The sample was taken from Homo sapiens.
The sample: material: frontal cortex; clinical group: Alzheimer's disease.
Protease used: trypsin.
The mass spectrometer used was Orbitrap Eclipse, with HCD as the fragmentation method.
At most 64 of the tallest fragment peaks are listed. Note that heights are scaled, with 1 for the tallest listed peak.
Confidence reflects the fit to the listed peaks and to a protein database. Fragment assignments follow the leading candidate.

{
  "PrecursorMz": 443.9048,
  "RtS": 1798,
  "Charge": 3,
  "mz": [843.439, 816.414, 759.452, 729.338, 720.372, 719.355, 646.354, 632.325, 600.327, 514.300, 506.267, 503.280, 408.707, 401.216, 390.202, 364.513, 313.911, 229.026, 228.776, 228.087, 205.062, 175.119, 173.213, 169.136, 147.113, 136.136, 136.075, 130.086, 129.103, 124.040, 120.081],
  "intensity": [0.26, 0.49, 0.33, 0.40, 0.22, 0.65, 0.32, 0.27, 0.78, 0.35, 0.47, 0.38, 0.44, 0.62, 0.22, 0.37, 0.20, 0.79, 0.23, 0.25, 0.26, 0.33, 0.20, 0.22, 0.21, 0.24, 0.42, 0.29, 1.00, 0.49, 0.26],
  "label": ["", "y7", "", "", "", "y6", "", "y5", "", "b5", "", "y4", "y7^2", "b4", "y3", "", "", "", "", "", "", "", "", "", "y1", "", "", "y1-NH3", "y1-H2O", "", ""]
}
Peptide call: KNSAIPSELNEK
Match confidence: very high, 99%
Runners-up: -
Modifications: none | Precursor mass error: -0.8 ppm | Share of listed intensity explained: 41% | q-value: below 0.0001 | Protein's organism: Homo sapiens | Precursor neutral mass: 1328.693 Da | Stretches of unproven order: K1-A4, N10-E11